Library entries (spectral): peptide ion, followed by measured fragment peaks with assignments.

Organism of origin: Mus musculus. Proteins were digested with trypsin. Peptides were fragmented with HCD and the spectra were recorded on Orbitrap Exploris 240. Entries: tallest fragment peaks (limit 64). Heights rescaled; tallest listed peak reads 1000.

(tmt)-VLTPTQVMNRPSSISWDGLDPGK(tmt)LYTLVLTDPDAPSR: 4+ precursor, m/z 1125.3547
(115.2331 24)
(125.0971 25)
(134.9611 26)
(175.1185 46) (y1)
(230.1696 213) (tag ion)
(301.2430 88) (a1)
(329.2380 199) (b1)
(342.1767 58) (y3-NH3)
(359.2032 51) (y3)
(430.2400 684) (y4)
(442.3220 159) (b2)
(499.3431 33)
(512.3386 40) (int PGK(tmt))
(515.3746 24) (a3)
(543.3697 214) (b3)
(625.2918 27) (y6-NH3)
(625.4225 34) (int PGK(tmt)L)
(642.3192 1000) (y6)
(685.3931 61) (b10^2+)
(757.3467 25) (y7)
(788.4849 36) (int PGK(tmt)LY)
(858.3936 33) (y8)
(869.5283 43) (b6)
(877.4913 23) (b14^2+)
(968.5964 33) (b7)
(971.4708 45) (y9)
(980.1989 43) (b23^3+)
(1002.6187 39)
(1014.5552 23)
(1017.8938 38) (b24^3+)
(1036.5812 469) (y17^2+)
(1070.5468 40) (y10)
(1071.5612 208) (b17^2+)
(1072.2422 28) (b25^3+)
(1072.9160 41)
(1101.6862 47)
(1105.9265 28) (b26^3+)
(1114.5968 28)
(1114.8491 37)
(1121.3542 41)
(1121.6040 33)
(1143.6239 42) (b27^3+)
(1157.1174 43)
(1176.6488 40) (b28^3+)
(1179.1464 49) (y20^2+)
(1183.6294 32) (y11)
(1192.6226 30)
(1205.6218 33) (b20-NH3^2+)
(1214.1293 430) (b20^2+)
(1215.0137 45)
(1284.6776 41) (y12)
(1286.3666 113) (b31^3+)
(1319.6864 29)
(1353.6960 25)
(1357.0642 26) (b33^3+)
(1357.3934 75) (b33^3+ 13C)
(1430.8458 160)
(1447.7511 67) (y13)
(1560.8320 28) (y14)
(1642.9249 36)
(1658.3684 24)
(1716.9747 27)
(1850.9856 25)
(1884.8895 52)
ID confidence: 99%

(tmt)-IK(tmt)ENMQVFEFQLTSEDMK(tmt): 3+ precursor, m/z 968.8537
(110.0711 23)
(120.0806 138) (imm. F)
(165.1017 23)
(173.1493 23)
(230.1697 228) (tag ion)
(249.1228 27) (int FE-CO)
(259.1070 23) (int FE-H2O)
(276.1339 75) (int FQ)
(277.1178 55) (int FE)
(315.2586 24) (a1)
(343.2538 43) (b1)
(376.2752 186) (y1)
(415.2807 53) (b3^2+)
(472.3017 95) (b4^2+)
(507.3154 393) (y2)
(523.8243 100)
(537.8218 176) (b5^2+)
(546.3353 81)
(587.8536 234)
(593.3407 27) (b6-NH3^2+)
(601.3503 57) (int K(tmt)EN)
(601.8511 1000) (b6^2+)
(622.3423 183) (y3)
(637.3876 125)
(642.8725 27) (b7-NH3^2+)
(650.8881 29)
(651.3851 660) (b7^2+)
(700.5107 25) (b2)
(710.9217 73)
(724.4188 27)
(724.9190 347) (b8^2+)
(751.3846 135) (y4)
(775.4426 99)
(780.9271 44) (b9-NH3^2+)
(788.9394 31)
(789.4402 563) (b9^2+)
(829.5535 33) (b3)
(838.4166 309) (y5)
(848.9765 41)
(849.4777 49)
(854.4678 24) (b10-NH3^2+)
(862.9749 154) (b10^2+)
(871.4874 89)
(913.0076 32)
(918.4961 28) (b11-NH3^2+)
(921.4554 39) (y6-H2O)
(927.0037 117) (b11^2+)
(939.4642 449) (y6)
(943.5966 64) (b4)
(1034.5358 24) (y7-H2O)
(1046.6471 35) (a5)
(1052.5481 254) (y7)
(1074.6366 76) (b5)
(1163.5836 68) (y8-NH3)
(1174.7030 39) (a6)
(1180.6064 83) (y8)
(1202.6962 157) (b6)
(1273.7721 27) (a7)
(1301.7638 105) (b7)
(1327.6737 75) (y9)
(1448.8315 41) (b8)
(1456.7197 37) (y10)
(1577.8768 56) (b9)
(1603.7863 43) (y11)
ID confidence: 99%